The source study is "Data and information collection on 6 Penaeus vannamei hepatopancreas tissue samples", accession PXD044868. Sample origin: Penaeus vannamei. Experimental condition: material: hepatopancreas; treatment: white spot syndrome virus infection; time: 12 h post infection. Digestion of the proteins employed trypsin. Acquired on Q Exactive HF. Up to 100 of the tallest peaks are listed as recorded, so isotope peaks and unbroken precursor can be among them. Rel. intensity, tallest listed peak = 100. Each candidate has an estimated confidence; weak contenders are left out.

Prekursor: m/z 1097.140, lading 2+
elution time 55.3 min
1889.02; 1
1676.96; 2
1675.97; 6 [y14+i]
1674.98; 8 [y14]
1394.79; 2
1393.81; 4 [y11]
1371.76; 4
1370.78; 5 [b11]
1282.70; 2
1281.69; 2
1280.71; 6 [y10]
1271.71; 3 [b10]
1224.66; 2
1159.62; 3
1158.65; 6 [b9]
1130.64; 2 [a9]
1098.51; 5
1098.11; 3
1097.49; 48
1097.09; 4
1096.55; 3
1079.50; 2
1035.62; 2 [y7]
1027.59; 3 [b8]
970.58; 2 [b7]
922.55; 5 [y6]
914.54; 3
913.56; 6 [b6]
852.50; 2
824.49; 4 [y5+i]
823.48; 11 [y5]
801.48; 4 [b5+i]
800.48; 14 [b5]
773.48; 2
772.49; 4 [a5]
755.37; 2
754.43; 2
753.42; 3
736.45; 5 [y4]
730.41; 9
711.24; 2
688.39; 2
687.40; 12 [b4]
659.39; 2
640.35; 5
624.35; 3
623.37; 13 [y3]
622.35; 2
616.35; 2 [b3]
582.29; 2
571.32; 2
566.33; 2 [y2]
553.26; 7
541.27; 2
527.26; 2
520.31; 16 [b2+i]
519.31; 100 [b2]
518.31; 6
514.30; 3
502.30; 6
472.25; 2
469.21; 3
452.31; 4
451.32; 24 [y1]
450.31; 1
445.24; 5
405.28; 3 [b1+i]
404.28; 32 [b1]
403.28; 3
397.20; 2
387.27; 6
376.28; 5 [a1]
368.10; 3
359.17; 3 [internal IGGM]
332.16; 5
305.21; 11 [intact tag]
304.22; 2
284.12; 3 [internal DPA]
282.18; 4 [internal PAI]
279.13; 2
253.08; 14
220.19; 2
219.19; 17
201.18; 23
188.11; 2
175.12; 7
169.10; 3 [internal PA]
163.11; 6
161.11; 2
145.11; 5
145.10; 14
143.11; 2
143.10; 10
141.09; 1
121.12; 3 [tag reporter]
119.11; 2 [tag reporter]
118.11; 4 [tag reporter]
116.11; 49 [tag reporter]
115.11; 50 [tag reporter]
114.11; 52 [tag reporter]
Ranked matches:
1. [+304.2054]-VDPAIIGGMIVSIGDK[+304.2054] - 99%
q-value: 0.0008
Protein's organism: Penaeus vannamei